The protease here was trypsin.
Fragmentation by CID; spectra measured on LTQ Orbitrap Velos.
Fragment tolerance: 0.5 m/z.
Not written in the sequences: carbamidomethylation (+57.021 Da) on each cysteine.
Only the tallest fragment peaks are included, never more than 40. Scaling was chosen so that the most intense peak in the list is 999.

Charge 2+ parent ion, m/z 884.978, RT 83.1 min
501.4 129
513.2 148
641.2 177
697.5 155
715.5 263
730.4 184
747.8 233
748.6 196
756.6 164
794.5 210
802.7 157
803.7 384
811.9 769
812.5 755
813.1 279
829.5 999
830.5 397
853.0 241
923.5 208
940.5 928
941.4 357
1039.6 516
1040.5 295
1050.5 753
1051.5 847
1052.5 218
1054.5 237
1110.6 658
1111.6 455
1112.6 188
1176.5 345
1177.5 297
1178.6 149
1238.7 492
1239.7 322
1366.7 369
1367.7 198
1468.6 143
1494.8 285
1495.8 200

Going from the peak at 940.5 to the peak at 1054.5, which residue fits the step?
The gap is 114.0, which matches asparagine (N), residue mass 114.0.

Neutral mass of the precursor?
The expression (m/z − 1.00728) × 2 evaluates to 1767.941 Da.

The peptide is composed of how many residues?
15 residues.

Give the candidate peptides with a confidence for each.
HIHITLNPLAQQQQQ
Confidence in the match: 0.99

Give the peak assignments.
y6 (730.4), y8 (940.5), y9 (1054.5), b4 (501.4), b6 (715.5), b7 (829.5), b9 (1039.6), b10 (1110.6), b11 (1238.7), b12 (1366.7), b13 (1494.8), b14++ (811.9), y4-H2O (513.2), y5-H2O (641.2), y8-NH3 (923.5), b6-H2O (697.5), b7 isotope (830.5), y8 isotope (941.4), b9 isotope (1040.5), b10 isotope (1111.6), b11 isotope (1239.7), b12 isotope (1367.7), b13 isotope (1495.8)